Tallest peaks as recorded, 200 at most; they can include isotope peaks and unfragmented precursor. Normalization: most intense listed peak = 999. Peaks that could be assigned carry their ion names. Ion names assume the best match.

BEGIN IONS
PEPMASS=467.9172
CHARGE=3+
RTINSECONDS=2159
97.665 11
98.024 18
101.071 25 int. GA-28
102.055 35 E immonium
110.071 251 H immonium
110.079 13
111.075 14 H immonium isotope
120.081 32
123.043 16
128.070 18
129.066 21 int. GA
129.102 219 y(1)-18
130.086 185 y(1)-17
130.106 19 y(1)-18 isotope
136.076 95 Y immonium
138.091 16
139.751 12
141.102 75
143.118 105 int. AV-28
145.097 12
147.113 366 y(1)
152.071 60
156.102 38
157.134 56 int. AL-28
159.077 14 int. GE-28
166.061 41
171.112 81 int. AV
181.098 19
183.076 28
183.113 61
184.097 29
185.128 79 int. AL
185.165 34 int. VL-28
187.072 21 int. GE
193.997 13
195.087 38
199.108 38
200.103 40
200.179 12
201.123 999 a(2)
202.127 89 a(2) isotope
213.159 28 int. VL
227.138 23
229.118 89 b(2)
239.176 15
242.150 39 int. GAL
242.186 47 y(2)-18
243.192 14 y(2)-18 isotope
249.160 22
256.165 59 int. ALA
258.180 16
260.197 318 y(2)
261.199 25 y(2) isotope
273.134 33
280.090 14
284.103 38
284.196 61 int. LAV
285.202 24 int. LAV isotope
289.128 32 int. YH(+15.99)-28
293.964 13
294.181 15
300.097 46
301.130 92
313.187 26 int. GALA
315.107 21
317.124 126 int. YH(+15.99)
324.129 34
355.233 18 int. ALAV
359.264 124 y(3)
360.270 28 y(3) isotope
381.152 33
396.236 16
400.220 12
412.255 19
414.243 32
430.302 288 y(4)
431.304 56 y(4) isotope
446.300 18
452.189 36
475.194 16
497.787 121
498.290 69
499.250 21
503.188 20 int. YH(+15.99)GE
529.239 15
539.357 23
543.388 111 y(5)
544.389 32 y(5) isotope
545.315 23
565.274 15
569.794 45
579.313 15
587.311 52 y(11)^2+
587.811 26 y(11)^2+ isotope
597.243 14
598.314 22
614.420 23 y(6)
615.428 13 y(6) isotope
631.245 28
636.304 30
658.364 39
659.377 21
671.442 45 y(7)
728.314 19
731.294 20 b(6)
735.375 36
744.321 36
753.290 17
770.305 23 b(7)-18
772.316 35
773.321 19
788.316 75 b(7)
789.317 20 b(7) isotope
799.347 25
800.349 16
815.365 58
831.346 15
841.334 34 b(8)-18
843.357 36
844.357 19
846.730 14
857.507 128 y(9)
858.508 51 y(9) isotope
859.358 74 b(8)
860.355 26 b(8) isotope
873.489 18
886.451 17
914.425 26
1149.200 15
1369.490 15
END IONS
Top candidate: DLYH(+15.99)GEGALAVLK
Assignment confidence: 0.35
Other possibilities: something unlisted, 0.65
Precursor neutral mass: 1400.730 Da

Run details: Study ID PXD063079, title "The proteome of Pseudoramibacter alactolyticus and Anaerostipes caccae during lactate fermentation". The study covers Anaerostipes caccae and Pseudoramibacter alactolyticus. Experimental condition: material: cells; time: mid-exponential phase. The peptides result from digestion with trypsin. Recorded with HCD fragmentation (instrument: Q Exactive).